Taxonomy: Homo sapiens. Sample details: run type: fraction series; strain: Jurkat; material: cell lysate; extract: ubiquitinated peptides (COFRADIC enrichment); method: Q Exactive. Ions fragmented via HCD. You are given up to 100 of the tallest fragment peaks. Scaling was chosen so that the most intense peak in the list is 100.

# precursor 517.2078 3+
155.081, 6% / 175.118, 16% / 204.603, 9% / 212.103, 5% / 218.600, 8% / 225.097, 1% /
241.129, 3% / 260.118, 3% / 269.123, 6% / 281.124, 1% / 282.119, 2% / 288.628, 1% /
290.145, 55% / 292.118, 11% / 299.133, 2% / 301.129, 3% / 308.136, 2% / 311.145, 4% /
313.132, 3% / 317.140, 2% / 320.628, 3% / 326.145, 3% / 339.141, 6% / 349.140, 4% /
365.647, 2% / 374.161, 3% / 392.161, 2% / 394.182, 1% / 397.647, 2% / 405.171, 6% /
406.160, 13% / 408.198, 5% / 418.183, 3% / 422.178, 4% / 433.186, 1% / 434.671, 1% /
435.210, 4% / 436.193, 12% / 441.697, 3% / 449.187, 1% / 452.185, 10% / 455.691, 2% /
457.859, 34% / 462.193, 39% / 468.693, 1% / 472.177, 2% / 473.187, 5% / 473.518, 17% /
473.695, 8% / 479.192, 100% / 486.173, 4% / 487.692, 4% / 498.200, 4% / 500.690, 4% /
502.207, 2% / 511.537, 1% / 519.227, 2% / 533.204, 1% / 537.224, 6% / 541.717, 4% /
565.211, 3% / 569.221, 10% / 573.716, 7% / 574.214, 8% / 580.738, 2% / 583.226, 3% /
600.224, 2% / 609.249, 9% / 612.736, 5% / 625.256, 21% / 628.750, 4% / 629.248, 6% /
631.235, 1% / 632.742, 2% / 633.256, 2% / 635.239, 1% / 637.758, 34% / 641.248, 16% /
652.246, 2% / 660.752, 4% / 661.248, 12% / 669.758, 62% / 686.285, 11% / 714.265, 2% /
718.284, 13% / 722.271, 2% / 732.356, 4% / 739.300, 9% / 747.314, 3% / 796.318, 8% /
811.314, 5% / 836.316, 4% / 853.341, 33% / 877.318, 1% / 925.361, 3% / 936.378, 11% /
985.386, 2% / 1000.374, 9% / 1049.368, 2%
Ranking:
1) GGPGGSHM[+15.9949]GGNYGDDR [0.99]
Mods: oxidation on M8
Monoisotopic mass: 1548.6012 Da
Precursor error: +0.3 ppm
Bond coverage: 15 of 15
Species: Homo sapiens
Measured neutral mass: 1548.602 Da
Order not shown by the fragments: none
Identified fragments: y14(3+) 479.192, y13(2+) 669.758, y2 290.145, y4 462.193, y13-CH4SO(2+) 637.758, y8 853.341, y5 625.256, y12(2+) 641.248, y1 175.118, y14(2+) 718.284, b10(2+) 406.160, y13-NH3(2+) 661.248, internal-PGGSH 436.193, y14-CH4SO(2+) 686.285, y9-CH4SO 936.378, y10(2+) 569.221, y9 1000.374, y6 739.300, y12-CH4SO(2+) 609.249, y7 796.318, b4 269.123, internal-GP 155.081, y10-CH4SO(2+) 537.224, internal-GGSH 339.141, y3 405.171, b10 811.314, y11(2+) 612.736, b3 212.103, y9(2+) 500.690, y15(3+) 498.200, y13-H2O(2+) 660.752, b8(2+) 349.140, y8-NH3 836.316, y5(2+) 313.132, b11 925.361, b10-CH4SO 747.314, a4 241.129, internal-PGGSHM[+15.9949] 583.226, b5 326.145, internal-GSH 282.119, y11-CH4SO(2+) 580.738, internal-PGGS 299.133, y6-NH3 722.271, b5-H2O 308.136, y9-CH4SO(2+) 468.693, internal-SH 225.097